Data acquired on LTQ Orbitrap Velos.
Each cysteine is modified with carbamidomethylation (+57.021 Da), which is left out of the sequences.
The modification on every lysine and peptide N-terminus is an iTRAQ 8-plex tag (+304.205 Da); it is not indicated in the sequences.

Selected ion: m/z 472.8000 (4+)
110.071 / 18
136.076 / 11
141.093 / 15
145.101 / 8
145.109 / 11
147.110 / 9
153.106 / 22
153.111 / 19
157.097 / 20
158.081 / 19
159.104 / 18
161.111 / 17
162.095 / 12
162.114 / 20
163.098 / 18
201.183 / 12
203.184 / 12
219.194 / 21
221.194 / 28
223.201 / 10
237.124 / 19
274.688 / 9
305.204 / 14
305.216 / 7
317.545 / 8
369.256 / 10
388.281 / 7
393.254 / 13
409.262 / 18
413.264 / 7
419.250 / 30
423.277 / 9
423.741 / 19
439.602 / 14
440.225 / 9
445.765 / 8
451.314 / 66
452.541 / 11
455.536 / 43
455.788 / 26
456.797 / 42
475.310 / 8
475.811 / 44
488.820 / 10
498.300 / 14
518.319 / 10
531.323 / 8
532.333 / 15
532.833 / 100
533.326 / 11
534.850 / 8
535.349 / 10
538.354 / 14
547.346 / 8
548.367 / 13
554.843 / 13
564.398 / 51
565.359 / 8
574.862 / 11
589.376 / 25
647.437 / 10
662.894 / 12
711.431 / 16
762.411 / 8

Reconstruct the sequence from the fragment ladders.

Precursor record: m/z 472.8000 | charge 4+ | neutral mass 1887.171 Da.

Start at 19.018 (water plus a proton) and follow the y series from the C-terminus:
y1 451.314: +432.296 = K(+304.21)
y2 564.398: +113.084 = L/I
y3 711.431: +147.033 = M(+15.99)
Remainder from the last y ion to MH+: 1176.75 = a gap of unknown composition

The b-ion series, read from the N-terminus, with a start of 1.007 (one proton):
b1 419.250: +418.243 = N with the terminal +304.21
b2 518.319: +99.069 = V

Joining the ladders at b 518.319 and y 711.431: 659.44 = a gap of unknown composition

Partial sequence: NV[gap 659.44]M(+15.99)LK. Each L may be isoleucine.

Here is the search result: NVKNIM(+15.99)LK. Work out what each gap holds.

659.44 = K(+304.21)NI (calculated 659.427)
Its calculated mass is 1887.174 Da, and the precursor gives 1887.171.

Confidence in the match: 99%
Identified fragments: 451.314 (y1 +K), 564.398 (y2 +L), 711.431 (y3 +M(+15.99)), 419.250 (b1 +N), 518.319 (b2 +V), 475.811 (b3²⁺ +K), 532.833 (b4²⁺ +N), 589.376 (b5²⁺ +I), 662.894 (b6²⁺ +M(+15.99)), 647.437 (y3-CH4SO), 456.797 (parent-CH4SO⁴⁺), 533.326 (b4²⁺+i)